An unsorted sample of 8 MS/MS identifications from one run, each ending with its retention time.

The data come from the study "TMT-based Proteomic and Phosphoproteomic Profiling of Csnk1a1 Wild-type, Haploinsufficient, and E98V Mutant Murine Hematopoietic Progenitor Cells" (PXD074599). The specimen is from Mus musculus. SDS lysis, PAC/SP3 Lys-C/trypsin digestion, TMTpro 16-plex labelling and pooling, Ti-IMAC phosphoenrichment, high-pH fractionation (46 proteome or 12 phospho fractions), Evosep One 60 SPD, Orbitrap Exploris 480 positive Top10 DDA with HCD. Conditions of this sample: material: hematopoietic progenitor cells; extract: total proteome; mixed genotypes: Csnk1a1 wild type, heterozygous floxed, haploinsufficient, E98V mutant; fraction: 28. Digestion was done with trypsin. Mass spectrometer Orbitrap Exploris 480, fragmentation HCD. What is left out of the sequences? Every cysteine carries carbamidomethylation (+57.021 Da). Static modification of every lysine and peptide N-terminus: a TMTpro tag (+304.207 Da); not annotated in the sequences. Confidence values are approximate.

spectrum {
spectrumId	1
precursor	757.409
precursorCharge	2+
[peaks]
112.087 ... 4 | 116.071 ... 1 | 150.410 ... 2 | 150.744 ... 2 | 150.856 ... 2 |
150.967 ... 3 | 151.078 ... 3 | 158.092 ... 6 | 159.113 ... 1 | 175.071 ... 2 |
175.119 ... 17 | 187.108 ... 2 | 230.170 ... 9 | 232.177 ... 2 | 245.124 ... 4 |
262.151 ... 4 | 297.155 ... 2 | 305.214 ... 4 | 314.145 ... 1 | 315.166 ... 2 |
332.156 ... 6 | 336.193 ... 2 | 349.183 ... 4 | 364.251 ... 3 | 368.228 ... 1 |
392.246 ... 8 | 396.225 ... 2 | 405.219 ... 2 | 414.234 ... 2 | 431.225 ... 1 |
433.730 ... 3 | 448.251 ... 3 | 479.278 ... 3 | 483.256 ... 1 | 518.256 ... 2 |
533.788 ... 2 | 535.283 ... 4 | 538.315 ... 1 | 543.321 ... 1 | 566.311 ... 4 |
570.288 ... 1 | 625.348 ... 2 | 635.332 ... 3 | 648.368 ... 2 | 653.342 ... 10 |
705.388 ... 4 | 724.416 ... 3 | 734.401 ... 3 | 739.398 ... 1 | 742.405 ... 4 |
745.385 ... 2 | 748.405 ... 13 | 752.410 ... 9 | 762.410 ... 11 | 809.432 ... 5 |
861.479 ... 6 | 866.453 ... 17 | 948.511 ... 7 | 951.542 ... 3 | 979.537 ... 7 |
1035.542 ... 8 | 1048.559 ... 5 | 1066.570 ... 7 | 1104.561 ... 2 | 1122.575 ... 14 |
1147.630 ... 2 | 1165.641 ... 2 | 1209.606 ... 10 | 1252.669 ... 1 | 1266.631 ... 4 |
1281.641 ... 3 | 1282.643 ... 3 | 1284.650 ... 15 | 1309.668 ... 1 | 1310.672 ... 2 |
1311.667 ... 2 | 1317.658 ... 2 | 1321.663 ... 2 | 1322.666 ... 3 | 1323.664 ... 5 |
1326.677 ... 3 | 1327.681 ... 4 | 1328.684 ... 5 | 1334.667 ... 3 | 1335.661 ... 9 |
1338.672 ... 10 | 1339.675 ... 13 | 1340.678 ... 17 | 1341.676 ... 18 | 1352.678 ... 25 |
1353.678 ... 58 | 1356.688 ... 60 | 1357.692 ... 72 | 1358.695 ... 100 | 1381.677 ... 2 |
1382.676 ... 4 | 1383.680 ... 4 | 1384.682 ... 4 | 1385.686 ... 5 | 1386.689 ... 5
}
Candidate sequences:
- SSSSVGGLSVSSR | confident
Peak assignments: 866.45 = b7 | 175.12 = y1 | 1122.58 = y12 | 748.41 = prec-H2O++ | 762.41 = y8 | 653.34 = b4 | 752.41 = b5 | 1035.54 = y11 | 392.25 = b1 | 948.51 = y10 | 1066.57 = b9 | 979.54 = b8 | 332.16 = y3-NH3 | 861.48 = y9 | 158.09 = y1-NH3 | 809.43 = b6 | 1048.56 = b9-H2O | 305.21 = cleaved tag | 349.18 = y3 | 566.31 = b3 | 245.12 = y2-NH3 | 262.15 = y2 | 112.09 = immonium R-NH3 | 535.28 = y5 | 705.39 = y7 | 724.42 = a5 | 635.33 = b4-H2O | 448.25 = y4 | 734.40 = b5-H2O | 479.28 = b2 | 951.54 = a8 | 364.25 = a1 | 1147.63 = b10-H2O | 745.39 = y8-NH3 | 315.17 = int. GGLS | 625.35 = a4 | 1165.64 = b10 | 648.37 = y6 | 1104.56 = y12-H2O | 518.26 = y5-NH3 | 538.32 = a3 | 431.23 = y4-NH3 | 1252.67 = b11
RT (min): 8.3

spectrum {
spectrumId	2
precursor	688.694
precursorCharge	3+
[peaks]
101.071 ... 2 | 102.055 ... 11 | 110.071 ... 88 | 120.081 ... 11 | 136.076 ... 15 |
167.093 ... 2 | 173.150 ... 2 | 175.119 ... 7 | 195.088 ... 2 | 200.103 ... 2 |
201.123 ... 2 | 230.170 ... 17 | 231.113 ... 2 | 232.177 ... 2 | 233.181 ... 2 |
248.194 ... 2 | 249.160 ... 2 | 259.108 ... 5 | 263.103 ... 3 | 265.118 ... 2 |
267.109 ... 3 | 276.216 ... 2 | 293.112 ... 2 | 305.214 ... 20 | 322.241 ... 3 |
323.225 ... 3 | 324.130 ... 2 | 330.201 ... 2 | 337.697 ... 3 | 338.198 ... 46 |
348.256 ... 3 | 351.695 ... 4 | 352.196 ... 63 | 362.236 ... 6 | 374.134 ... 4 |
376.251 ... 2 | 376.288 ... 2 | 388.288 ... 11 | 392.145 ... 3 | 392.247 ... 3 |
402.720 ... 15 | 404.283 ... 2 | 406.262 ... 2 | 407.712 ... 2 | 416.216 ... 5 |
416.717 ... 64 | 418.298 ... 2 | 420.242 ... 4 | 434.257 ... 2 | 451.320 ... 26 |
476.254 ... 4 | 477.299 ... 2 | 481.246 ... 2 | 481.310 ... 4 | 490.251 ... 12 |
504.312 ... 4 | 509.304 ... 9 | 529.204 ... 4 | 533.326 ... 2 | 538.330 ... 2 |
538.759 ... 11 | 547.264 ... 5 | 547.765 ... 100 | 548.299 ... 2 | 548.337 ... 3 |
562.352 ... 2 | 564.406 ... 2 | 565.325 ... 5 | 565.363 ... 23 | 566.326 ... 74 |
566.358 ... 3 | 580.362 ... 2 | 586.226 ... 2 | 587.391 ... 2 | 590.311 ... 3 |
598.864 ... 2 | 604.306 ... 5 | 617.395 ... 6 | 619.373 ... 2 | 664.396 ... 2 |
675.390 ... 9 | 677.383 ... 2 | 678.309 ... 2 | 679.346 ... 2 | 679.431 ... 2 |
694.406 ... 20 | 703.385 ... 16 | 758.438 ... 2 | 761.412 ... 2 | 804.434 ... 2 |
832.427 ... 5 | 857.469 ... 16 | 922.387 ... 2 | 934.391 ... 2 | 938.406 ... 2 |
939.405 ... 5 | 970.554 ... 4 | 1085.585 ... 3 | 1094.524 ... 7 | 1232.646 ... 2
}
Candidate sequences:
- GFGHEFDLYENK | confident
Peak assignments: 547.77 = b7++ | 110.07 = immonium H | 566.33 = b3 | 416.72 = b5++ | 352.20 = b4++ | 451.32 = y1 | 565.36 = y2 | 694.41 = y3 | 305.21 = cleaved tag | 857.47 = y4 | 703.39 = b4 | 136.08 = immonium Y | 490.25 = b6++ | 538.76 = b7-H2O++ | 102.06 = immonium E | 120.08 = immonium F | 509.30 = b2 | 675.39 = a4 | 1094.52 = b7 | 362.24 = b1 | 832.43 = b5 | 604.31 = b8++ | 529.20 = int. HEFD | 970.55 = y5 | 374.13 = int. EFD-H2O | 481.31 = a2 | 392.15 = int. EFD | 267.11 = int. HE | 1085.59 = y6 | 548.34 = y2-NH3 | 263.10 = int. FD | 265.12 = int. YE-CO | 804.43 = a5 | 324.13 = int. GHE | 195.09 = int. GH | 167.09 = int. GH-CO | 481.25 = b6-H2O++ | 677.38 = y3-NH3 | 1232.65 = y7 | 293.11 = int. YE | 407.71 = b5-H2O++ | 538.33 = a3
RT (min): 14.0

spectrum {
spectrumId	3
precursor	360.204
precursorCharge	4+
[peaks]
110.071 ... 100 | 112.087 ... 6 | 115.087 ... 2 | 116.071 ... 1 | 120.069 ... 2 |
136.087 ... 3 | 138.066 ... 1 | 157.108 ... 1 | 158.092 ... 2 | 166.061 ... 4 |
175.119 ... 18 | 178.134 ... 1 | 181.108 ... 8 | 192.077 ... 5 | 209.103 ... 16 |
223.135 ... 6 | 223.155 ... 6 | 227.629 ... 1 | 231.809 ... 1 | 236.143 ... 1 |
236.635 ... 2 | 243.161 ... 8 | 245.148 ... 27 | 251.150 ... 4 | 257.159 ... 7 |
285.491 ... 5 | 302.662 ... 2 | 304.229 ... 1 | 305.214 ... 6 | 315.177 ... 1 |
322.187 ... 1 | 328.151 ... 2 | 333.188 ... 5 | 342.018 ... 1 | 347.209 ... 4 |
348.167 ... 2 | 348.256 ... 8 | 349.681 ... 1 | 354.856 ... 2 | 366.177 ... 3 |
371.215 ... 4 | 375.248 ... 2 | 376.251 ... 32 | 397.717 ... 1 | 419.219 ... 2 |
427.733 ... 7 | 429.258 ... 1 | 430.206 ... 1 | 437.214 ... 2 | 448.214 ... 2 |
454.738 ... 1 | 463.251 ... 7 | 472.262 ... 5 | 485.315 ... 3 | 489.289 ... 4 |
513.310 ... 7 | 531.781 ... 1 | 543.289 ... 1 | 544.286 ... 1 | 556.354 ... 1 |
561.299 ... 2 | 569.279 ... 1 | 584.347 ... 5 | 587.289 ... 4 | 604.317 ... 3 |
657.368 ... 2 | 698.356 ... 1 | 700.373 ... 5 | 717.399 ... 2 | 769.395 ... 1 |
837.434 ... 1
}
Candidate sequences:
- AHAHLDTGRR | confident
Peak assignments: 110.07 = immonium H | 376.25 = b1 | 245.15 = y4++ | 175.12 = y1 | 209.10 = int. HA | 348.26 = a1 | 181.11 = int. HA-CO | 257.16 = b2++ | 513.31 = b2 | 427.73 = y7++ | 463.25 = y8++ | 305.21 = cleaved tag | 223.16 = int. HL-CO | 112.09 = immonium R-NH3 | 285.49 = y7+++ | 700.37 = y6-NH3 | 472.26 = y4-NH3 | 584.35 = b3 | 587.29 = y5-NH3 | 371.22 = y3-NH3 | 251.15 = int. HL | 489.29 = y4 | 485.32 = a2 | 604.32 = y5 | 366.18 = int. HLD | 158.09 = y1-NH3 | 419.22 = y7-NH3++ | 717.40 = y6 | 437.21 = int. AHLD | 354.86 = y9+++ | 302.66 = y5++ | 236.64 = y4-NH3++ | 322.19 = int. AHL | 531.78 = y9++ | 556.35 = a3 | 430.21 = int. DTGR | 157.11 = y1-H2O | 315.18 = int. TGR | 454.74 = y8-NH3++ | 236.14 = y4-H2O++ | 837.43 = y7-NH3
RT (min): 3.1

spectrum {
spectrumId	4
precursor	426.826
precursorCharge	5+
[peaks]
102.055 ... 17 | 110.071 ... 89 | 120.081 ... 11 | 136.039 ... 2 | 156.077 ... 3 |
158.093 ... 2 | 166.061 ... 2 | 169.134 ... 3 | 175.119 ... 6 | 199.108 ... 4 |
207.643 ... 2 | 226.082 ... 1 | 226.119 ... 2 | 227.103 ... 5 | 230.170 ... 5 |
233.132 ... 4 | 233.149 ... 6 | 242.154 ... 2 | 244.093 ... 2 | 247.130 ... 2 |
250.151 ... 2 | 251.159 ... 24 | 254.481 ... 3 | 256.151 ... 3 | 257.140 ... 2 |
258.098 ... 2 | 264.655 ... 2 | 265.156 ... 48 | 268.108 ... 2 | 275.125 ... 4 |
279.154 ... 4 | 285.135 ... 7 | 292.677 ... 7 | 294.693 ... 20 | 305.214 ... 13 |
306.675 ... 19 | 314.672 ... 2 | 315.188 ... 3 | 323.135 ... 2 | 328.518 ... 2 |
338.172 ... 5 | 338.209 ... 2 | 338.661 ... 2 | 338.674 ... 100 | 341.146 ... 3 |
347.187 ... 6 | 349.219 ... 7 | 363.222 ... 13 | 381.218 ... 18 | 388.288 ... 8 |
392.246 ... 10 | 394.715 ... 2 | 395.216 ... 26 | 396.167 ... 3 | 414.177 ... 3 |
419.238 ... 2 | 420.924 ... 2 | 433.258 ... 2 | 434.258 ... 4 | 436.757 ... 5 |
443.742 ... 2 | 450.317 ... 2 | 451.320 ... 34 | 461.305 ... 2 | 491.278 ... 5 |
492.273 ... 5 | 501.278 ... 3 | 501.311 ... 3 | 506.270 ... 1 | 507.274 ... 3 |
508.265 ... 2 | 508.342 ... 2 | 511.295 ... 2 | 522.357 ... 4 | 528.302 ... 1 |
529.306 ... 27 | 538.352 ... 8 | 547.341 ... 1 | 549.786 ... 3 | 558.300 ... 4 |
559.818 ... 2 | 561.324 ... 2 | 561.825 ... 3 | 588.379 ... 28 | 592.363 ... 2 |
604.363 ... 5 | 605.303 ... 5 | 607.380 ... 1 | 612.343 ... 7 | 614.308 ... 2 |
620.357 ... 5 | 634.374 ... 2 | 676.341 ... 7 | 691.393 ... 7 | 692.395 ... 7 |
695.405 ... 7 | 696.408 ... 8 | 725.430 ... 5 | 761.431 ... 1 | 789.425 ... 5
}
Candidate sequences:
- SHM[Oxidation]IPENEFHHK | confident
Peak assignments: 338.67 = b3++ | 110.07 = immonium H | 265.16 = b2++ | 451.32 = y1 | 588.38 = y2 | 529.31 = b2 | 395.22 = b4++ | 294.69 = y2++ | 102.06 = immonium E | 305.21 = cleaved tag | 363.22 = y3++ | 120.08 = immonium F | 392.25 = b1 | 285.14 = int. FH | 612.34 = b3-CH4SO | 676.34 = b3 | 227.10 = int. PE | 725.43 = b4-CH4SO | 436.76 = y4++ | 492.27 = y5-H2O++ | 789.43 = b4 | 558.30 = y6++ | 199.11 = int. PE-CO | 275.13 = int. HH | 549.79 = y6-NH3++ | 341.15 = int. PEN | 256.15 = b2-H2O++ | 501.31 = a2 | 501.28 = y5++ | 414.18 = int. EFH | 396.17 = int. EFH-H2O | 257.14 = int. FH-CO | 244.09 = int. EN | 323.14 = int. PEN-H2O | 443.74 = b5++ | 511.30 = b2-H2O | 508.27 = b6++ | 247.13 = int. HH-CO | 614.31 = y7-NH3++ | 761.43 = a4 | 226.08 = int. EN-H2O
RT (min): 6.1

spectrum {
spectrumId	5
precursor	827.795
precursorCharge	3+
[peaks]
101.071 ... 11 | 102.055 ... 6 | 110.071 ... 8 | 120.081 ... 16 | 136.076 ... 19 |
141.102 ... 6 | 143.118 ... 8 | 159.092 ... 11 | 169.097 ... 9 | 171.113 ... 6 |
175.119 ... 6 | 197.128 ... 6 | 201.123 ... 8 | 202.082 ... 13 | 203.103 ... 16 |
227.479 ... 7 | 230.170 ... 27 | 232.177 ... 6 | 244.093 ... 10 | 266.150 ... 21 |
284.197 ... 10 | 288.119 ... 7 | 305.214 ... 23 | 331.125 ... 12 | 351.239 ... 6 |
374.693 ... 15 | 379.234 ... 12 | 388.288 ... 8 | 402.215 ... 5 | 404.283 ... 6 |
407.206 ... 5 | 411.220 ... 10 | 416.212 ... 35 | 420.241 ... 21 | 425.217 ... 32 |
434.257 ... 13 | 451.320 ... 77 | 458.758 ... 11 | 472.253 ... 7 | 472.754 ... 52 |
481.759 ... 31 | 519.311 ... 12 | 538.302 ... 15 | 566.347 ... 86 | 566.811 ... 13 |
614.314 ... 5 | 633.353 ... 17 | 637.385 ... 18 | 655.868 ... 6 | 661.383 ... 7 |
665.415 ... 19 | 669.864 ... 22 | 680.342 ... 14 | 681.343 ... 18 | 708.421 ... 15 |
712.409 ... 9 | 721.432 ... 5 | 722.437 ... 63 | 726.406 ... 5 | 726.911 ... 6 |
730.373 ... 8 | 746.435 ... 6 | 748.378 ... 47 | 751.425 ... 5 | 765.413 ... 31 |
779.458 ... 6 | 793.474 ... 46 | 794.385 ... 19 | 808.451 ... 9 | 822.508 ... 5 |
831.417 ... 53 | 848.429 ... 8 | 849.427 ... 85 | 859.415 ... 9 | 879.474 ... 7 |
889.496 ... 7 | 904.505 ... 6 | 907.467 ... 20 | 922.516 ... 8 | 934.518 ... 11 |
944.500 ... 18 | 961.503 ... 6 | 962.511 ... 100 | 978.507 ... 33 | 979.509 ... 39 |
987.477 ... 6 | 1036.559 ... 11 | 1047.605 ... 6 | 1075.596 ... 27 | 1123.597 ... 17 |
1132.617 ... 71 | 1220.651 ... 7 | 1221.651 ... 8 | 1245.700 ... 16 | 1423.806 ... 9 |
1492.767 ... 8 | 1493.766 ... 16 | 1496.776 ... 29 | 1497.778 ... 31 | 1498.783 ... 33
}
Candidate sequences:
- DVNDTLIGIISNEAGVDK | confident
Peak assignments: 962.51 = b6 | 566.35 = y2 | 849.43 = b5 | 451.32 = y1 | 1132.62 = b8 | 722.44 = y4 | 831.42 = b5-H2O | 748.38 = b4 | 793.47 = y5 | 1075.60 = b7 | 305.21 = cleaved tag | 420.24 = b1 | 665.42 = y3 | 944.50 = b6-H2O | 633.35 = b3 | 1123.60 = y8 | 1245.70 = b9 | 202.08 = int. SN | 331.13 = int. NDT | 519.31 = b2 | 934.52 = a6 | 1036.56 = y7 | 284.20 = int. LIG | 244.09 = int. NE | 201.12 = int. IS | 922.52 = y6 | 730.37 = b4-H2O | 143.12 = int. IG-CO | 102.06 = immonium E | 171.11 = int. IG | 1047.61 = a7 | 904.51 = y6-H2O | 751.43 = y12-H2O++
RT (min): 19.4

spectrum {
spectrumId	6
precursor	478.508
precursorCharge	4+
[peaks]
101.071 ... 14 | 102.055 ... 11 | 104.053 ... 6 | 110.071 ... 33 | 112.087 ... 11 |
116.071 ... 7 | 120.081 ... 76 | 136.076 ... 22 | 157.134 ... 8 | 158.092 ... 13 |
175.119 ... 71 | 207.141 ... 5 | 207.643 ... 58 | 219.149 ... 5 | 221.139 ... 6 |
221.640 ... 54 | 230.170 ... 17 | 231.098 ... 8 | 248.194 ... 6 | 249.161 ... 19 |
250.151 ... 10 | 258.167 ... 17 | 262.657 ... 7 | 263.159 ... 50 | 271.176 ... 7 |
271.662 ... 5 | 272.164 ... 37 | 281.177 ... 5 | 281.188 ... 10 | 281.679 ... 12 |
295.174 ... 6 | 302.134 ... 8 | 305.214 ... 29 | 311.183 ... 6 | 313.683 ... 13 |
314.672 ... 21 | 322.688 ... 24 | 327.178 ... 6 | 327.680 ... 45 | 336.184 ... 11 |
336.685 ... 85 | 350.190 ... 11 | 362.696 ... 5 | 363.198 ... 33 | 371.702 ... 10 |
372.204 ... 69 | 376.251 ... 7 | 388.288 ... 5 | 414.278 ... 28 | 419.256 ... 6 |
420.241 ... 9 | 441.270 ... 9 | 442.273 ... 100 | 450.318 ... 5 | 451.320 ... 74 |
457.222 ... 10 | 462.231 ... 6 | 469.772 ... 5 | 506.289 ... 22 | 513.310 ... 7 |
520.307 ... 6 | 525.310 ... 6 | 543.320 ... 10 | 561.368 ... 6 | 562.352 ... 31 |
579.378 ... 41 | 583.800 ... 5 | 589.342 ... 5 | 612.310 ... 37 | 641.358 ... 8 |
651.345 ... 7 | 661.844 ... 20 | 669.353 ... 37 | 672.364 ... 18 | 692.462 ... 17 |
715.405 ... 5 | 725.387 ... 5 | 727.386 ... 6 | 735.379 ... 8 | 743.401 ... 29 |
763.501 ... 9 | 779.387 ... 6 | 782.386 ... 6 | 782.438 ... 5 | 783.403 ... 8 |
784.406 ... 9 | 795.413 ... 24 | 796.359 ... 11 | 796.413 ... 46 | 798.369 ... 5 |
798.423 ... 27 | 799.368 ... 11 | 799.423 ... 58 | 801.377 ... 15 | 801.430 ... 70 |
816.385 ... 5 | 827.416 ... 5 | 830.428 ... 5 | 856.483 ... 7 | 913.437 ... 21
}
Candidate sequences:
- HFVGPRPPQETGER | confident
Peak assignments: 442.27 = b1 | 120.08 = immonium F | 175.12 = y1 | 221.64 = b1++ | 612.31 = y11++ | 110.07 = immonium H | 305.21 = cleaved tag | 414.28 = a1 | 913.44 = y8 | 661.84 = y12++ | 101.07 = immonium Q | 158.09 = y1-NH3 | 102.06 = immonium E | 112.09 = immonium R-NH3 | 457.22 = y8++ | 735.38 = y13++ | 462.23 = y4 | 311.18 = int. GPR | 295.17 = b2++ | 583.80 = y10++ | 798.37 = y7-H2O | 589.34 = b2 | 816.39 = y7
RT (min): 6.4

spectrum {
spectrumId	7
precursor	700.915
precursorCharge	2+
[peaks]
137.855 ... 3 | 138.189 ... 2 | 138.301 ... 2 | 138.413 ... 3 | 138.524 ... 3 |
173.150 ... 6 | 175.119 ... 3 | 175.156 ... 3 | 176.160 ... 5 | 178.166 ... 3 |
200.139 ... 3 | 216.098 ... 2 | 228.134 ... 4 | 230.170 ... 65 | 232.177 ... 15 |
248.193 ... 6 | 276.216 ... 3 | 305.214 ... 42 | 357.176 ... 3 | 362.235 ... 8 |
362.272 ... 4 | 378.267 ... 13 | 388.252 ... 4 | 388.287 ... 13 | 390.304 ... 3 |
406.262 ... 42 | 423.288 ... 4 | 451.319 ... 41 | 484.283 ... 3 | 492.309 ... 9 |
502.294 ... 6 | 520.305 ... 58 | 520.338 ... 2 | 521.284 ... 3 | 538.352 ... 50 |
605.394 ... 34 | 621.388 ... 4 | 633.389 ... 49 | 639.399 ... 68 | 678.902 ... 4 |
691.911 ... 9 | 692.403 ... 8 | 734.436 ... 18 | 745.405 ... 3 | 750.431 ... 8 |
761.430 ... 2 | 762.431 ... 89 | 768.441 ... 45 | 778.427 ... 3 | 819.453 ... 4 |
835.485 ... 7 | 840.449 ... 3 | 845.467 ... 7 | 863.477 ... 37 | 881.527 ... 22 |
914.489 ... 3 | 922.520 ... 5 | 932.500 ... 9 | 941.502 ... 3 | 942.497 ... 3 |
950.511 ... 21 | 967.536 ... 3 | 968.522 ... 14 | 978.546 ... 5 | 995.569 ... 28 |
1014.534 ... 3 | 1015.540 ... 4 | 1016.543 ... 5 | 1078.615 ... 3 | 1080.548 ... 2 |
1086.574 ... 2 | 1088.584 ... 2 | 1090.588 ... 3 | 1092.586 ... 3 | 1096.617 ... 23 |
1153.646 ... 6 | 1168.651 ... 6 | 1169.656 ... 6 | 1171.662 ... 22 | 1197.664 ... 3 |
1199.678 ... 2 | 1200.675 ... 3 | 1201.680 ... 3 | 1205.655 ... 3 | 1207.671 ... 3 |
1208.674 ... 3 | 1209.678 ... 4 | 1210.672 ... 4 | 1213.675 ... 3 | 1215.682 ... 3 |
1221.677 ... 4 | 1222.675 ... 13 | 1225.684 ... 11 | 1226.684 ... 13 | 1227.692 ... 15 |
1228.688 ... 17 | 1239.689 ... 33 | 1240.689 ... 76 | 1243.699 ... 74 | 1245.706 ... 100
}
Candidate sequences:
- TNLETSK | confident
Peak assignments: 762.43 = b4 | 639.40 = y3 | 520.31 = b2 | 538.35 = y2 | 633.39 = b3 | 768.44 = y4 | 406.26 = b1 | 305.21 = cleaved tag | 451.32 = y1 | 863.48 = b5 | 605.39 = a3 | 995.57 = y6 | 881.53 = y5 | 950.51 = b6 | 734.44 = a4 | 378.27 = a1 | 932.50 = b6-H2O | 691.91 = prec-H2O++ | 492.31 = a2 | 692.40 = prec-NH3++ | 750.43 = y4-H2O | 835.49 = a5 | 845.47 = b5-H2O | 502.29 = b2-H2O | 978.55 = y6-NH3 | 922.52 = a6 | 621.39 = y3-H2O | 228.13 = int. NL | 200.14 = int. NL-CO | 745.41 = b4-NH3 | 357.18 = int. NLE | 520.34 = y2-H2O
RT (min): 8.2

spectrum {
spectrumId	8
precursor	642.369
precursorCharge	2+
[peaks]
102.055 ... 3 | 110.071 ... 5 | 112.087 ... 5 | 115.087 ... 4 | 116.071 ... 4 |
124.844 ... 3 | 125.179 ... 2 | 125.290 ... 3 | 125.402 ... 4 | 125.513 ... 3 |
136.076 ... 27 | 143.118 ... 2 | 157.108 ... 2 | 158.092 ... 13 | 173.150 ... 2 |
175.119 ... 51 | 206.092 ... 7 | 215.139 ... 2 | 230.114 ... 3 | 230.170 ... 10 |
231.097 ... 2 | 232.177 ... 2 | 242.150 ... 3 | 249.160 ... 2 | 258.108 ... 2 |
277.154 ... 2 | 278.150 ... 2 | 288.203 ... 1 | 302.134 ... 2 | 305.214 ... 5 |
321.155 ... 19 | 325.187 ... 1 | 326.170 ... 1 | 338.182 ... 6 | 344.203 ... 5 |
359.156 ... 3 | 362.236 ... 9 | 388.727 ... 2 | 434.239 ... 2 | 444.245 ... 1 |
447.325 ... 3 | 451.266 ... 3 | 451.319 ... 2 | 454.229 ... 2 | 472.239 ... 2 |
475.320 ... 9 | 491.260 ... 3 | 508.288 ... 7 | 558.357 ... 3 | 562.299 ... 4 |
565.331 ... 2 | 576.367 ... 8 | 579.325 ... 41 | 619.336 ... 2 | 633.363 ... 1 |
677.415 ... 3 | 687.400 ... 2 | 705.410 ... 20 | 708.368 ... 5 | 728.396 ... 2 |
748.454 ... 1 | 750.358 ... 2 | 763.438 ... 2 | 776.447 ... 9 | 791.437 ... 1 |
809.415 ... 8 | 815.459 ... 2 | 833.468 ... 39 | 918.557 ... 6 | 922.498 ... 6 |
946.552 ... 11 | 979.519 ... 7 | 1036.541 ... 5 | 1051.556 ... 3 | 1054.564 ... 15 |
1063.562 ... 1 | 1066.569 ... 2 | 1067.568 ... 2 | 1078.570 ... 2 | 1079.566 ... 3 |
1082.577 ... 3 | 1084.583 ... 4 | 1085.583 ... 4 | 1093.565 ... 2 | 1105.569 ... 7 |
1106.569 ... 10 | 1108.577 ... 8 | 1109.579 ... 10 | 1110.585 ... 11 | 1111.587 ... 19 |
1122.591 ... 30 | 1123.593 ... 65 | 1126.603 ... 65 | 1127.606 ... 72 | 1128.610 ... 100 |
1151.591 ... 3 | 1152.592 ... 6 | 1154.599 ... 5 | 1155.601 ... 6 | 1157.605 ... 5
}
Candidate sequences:
- GLTEAGLYR | confident
Peak assignments: 175.12 = y1 | 579.33 = y5 | 833.47 = b6 | 136.08 = immonium Y | 705.41 = b4 | 321.16 = y2-NH3 | 158.09 = y1-NH3 | 946.55 = b7 | 475.32 = b2 | 776.45 = b5 | 362.24 = b1 | 576.37 = b3 | 809.42 = y7 | 508.29 = y4 | 918.56 = a7 | 338.18 = y2 | 922.50 = y8 | 112.09 = immonium R-NH3 | 305.21 = cleaved tag | 708.37 = y6 | 562.30 = y5-NH3 | 491.26 = y4-NH3 | 677.42 = a4 | 242.15 = int. AGL | 558.36 = b3-H2O | 447.33 = a2 | 102.06 = immonium E | 359.16 = int. TEAG | 451.27 = y3 | 434.24 = y3-NH3 | 258.11 = int. EAG | 157.11 = y1-H2O | 815.46 = b6-H2O | 687.40 = b4-H2O | 302.13 = int. TEA | 748.45 = a5 | 633.36 = prec-H2O++
RT (min): 11.3